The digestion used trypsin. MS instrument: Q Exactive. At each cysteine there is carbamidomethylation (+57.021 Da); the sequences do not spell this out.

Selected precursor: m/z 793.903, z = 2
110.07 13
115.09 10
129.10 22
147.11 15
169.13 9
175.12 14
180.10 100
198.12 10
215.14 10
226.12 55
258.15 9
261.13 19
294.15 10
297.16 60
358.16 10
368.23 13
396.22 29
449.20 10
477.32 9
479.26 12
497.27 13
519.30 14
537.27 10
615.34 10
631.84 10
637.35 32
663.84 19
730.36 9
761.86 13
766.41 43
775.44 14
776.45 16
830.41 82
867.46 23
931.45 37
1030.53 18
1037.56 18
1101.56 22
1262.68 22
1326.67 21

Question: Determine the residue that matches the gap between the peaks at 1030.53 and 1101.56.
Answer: The spacing comes out at 71.03. That corresponds to alanine (A), residue mass 71.04.

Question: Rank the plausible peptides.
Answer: LM[Oxidation]PQAVTPGGPVEM[Oxidation]K
Estimated probability: 99%

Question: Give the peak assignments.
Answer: y8 at 830.41; int(PQA) at 297.16; y8-CH4SO at 766.41; y9 at 931.45; int(PQAV) at 396.22; y9-CH4SO at 867.46; y11 at 1101.56; y13-CH4SO at 1262.68; y1-H2O at 129.10; y13 at 1326.67; b2 at 261.13; y13++ at 663.84; y10 at 1030.53; y11-CH4SO at 1037.56; y1 at 147.11; int(PQAVT) at 497.27; int(PGGPVE) at 537.27; y2 at 294.15; y13-CH4SO++ at 631.84

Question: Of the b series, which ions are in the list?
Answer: b2.

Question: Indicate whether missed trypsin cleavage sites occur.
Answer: Zero.

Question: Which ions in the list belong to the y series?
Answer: y1, y2, y8, y9, y10, y11 and y13.